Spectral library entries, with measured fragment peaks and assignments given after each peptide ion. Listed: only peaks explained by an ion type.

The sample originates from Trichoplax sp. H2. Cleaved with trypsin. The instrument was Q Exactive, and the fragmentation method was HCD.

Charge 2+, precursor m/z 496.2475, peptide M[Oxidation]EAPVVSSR
<peaks>
72.081;22 [Imm-V]
175.119;11 [y1]
213.085;12 [b2-CH4SO]
249.088;17 [a2]
259.073;11 [b2-H2O]
277.086;69 [b2]
348.122;49 [b3]
448.248;17 [y4]
547.312;11 [y5]
644.374;100 [y6]
715.412;14 [y7]
</peaks>
Conf.: 99%

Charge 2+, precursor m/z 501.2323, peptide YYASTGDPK
<peaks>
70.066;7 [Imm-P]
74.061;1 [Imm-T]
84.081;14 [Imm-K-NH3]
129.102;26 [y1-H2O]
130.086;7 [y1-NH3]
136.076;100 [Imm-Y]
147.113;11 [y1]
226.154;10 [y2-H2O]
244.165;72 [y2]
274.103;2 [int. TGD]
299.138;55 [a2]
327.133;18 [b2]
604.293;7 [y6]
675.331;19 [y7]
838.397;2 [y8]
</peaks>
Conf.: 99%

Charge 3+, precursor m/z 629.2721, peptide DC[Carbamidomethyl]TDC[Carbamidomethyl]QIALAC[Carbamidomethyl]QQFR
<peaks>
101.071;18 [Imm-Q]
120.081;80 [Imm-F]
133.043;22 [Imm-C(cam)]
175.119;100 [y1]
276.064;16 [b2]
298.211;15 [int. IAL]
322.183;14 [y2]
578.301;15 [y4]
738.334;53 [y5]
780.222;27 [b6]
809.365;91 [y6]
922.435;23 [y7]
993.487;28 [y8]
</peaks>
Conf.: 99%

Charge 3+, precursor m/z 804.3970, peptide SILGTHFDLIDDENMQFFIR
<peaks>
120.081;70 [Imm-F]
158.092;4 [y1-NH3]
173.128;100 [a2]
175.118;66 [y1]
201.123;44 [b2]
231.060;14 [int. DD]
245.076;15 [int. DE]
271.176;6 [y2-NH3]
288.203;33 [y2]
359.118;4 [int. DEN]
360.101;5 [int. DDE]
400.161;5 [int. HFD]
435.271;33 [y3]
582.339;55 [y4]
693.375;5 [y5-NH3]
710.398;41 [y5]
756.407;6 [b7]
841.434;21 [y6]
871.425;20 [b8]
955.479;22 [y7]
984.517;27 [b9]
1097.599;7 [b10]
1212.607;4 [b11]
1297.546;4 [y10-NH3]
1314.572;14 [y10]
1327.653;6 [b12]
</peaks>
Conf.: 99%

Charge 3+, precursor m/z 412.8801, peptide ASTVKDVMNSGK
<peaks>
87.056;10 [Imm-N]
101.108;2 [Imm-K]
104.053;25 [Imm-M]
129.102;100 [y1-H2O]
130.086;9 [y1-NH3]
131.081;43 [a2]
147.113;16 [y1]
159.076;22 [b2]
161.092;3 [int. ST-CO]
171.076;3 [int. ST-H2O]
173.128;44 [int. TV-CO]
183.112;3 [int. TV-H2O]
186.124;3 [y2-H2O]
187.107;3 [y2-NH3]
189.088;2 [int. ST]
201.123;11 [int. TV]
204.133;16 [y2]
228.170;2 [int. VK]
244.128;2 [int. KD]
291.165;24 [y3]
388.183;15 [y4-NH3]
405.209;31 [y4]
431.210;8 [y8-NH3^2]
439.723;22 [y8^2]
536.249;14 [y5]
539.778;5 [y10^2]
583.294;4 [y11^2]
602.307;4 [b6]
635.316;11 [y6]
701.376;8 [b7]
750.343;36 [y7]
878.436;19 [y8]
</peaks>
Conf.: 99%

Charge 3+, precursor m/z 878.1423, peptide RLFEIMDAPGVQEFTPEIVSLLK
<peaks>
199.106;5 [int. TP]
227.102;12 [int. PE]
254.149;11 [int. PGV]
258.107;29 [int. QE]
260.197;7 [y2]
340.186;6 [int. PEI]
382.207;31 [int. PGVQ]
439.256;8 [int. PEIV]
449.783;23 [y8^2]
460.314;28 [y4]
511.249;24 [int. PGVQE]
546.304;7 [b4]
659.387;27 [b5]
693.394;7 [y12-H2O^2]
828.960;8 [y15^2]
898.561;77 [y8]
905.451;62 [b7]
976.493;100 [b8]
999.602;36 [y9]
1130.557;31 [b10]
1146.665;30 [y10]
1229.630;33 [b11]
1275.723;25 [y11]
1357.703;8 [b12]
1386.769;8 [y12-NH3]
</peaks>
Conf.: 99%